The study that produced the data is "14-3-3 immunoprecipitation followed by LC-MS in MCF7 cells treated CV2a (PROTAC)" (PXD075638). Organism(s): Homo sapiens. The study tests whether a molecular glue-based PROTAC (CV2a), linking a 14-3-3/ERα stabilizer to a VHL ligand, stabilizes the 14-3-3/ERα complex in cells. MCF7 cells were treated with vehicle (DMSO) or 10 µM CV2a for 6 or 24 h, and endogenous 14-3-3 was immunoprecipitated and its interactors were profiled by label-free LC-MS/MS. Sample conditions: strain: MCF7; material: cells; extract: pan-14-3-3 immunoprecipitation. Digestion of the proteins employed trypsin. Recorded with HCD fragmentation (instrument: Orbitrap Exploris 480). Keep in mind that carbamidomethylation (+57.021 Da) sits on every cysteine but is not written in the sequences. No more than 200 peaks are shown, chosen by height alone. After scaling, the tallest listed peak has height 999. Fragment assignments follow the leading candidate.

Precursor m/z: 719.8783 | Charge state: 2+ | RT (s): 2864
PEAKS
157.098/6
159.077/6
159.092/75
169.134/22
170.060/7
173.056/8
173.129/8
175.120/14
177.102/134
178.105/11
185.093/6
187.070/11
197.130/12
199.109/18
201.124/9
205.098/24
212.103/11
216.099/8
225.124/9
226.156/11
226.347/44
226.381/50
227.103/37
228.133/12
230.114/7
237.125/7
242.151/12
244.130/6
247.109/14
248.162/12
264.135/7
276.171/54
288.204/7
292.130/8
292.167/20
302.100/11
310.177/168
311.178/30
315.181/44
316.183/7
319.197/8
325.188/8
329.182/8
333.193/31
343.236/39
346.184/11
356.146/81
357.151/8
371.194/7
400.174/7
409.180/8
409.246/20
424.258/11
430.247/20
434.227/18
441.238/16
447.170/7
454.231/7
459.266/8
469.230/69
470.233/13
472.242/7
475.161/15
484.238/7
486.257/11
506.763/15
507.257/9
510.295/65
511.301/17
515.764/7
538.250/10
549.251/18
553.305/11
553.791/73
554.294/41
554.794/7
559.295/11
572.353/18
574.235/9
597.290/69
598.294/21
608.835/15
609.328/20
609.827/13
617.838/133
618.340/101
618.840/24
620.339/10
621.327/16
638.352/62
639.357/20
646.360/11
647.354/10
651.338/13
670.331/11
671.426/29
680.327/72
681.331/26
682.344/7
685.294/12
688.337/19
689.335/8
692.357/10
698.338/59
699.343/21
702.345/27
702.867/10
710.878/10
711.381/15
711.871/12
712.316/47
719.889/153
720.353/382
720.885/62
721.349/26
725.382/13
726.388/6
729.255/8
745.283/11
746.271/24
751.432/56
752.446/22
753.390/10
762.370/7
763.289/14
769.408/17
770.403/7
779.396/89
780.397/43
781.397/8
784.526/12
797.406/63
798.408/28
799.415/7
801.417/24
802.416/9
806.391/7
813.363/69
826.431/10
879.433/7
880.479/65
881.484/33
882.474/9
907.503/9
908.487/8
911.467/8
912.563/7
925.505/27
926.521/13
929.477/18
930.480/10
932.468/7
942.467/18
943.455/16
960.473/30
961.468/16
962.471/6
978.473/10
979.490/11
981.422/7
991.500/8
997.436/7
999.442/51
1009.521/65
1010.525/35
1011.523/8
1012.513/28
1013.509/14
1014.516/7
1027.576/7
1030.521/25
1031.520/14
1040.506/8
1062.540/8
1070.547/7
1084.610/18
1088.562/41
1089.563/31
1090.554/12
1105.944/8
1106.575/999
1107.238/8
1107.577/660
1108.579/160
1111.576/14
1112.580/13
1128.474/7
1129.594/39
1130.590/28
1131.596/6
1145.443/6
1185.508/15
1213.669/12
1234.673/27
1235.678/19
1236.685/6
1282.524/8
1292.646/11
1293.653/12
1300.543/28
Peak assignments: y2 310.177, y3 409.246, y4 510.295, y5 638.352, y6 751.432, y7 880.479, y8 1009.521, y9 1106.575, y9^2+ 553.791, y10 1234.673, y10^2+ 617.838, b2 205.098, b3 333.193, b4 430.247, b6 688.337, b7 801.417, b8 929.477, b9 1030.521, b9^2+ 515.764, b10 1129.594, b11 1292.646, y2-H2O 292.167, y5-H2O 620.339, y5-NH3 621.327, y9-H2O 1088.562, y10-H2O^2+ 608.835, y10-NH3^2+ 609.328, b3-H2O 315.181, b8-H2O 911.467, b9-H2O 1012.513, b9-H2O^2+ 506.763, b9-NH3^2+ 507.257, b10-H2O 1111.576, a2 177.102, precursor-H2O^2+ 710.878, precursor^2+ 719.889, internal TV-CO 173.129, internal PE-CO 199.109, internal TV 201.124, internal QT-H2O 212.103, internal KP 226.156, internal PE 227.103, internal QT 230.114, internal IQ 242.151, internal FK 276.171, internal QTV 329.182, internal PEE 356.146, internal EIQ 371.194, internal PEEI 469.230, internal EIQT 472.242, internal PEEIQ 597.290, internal PEEIQT 698.338, a2 isotope 178.105, y2 isotope 311.178, b3-H2O isotope 316.183, internal PEE isotope 357.151, internal PEEI isotope 470.233, y4 isotope 511.301, y9^2+ isotope 554.294, y9^2+ 2nd isotope 554.794, internal PEEIQ isotope 598.294, y10-NH3^2+ isotope 609.827, y10^2+ isotope 618.340, y10^2+ 2nd isotope 618.840, y5 isotope 639.357, b6 isotope 689.335, internal PEEIQT isotope 699.343, precursor-H2O^2+ isotope 711.381, b7 isotope 802.416, y7 isotope 881.484, b8 isotope 930.480, y8 isotope 1010.525, y8 2nd isotope 1011.523, b9-H2O isotope 1013.509, b9-H2O 2nd isotope 1014.516, b9 isotope 1031.520, y9-H2O isotope 1089.563, y9 isotope 1107.577, y9 2nd isotope 1108.579, b10-H2O isotope 1112.580, b10 isotope 1130.590, b10 2nd isotope 1131.596, y10 isotope 1235.678, y10 2nd isotope 1236.685, b11 isotope 1293.653
First choice: GFKPEEIQTVYK - probable
Mods: none | Molecular formula: C67H103N15O20 | Calculated mass: 1437.7504 Da | Precursor mass error: -5.8 ppm | Intensity explained: 66% | Backbone bonds with an ion: 10 of 11 | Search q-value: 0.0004 | From protein: Unconventional myosin-Id (MYO1D, O94832) | Location: 258-269 | Neutral mass: 1437.742 Da | Specificity: one end was not made by the enzyme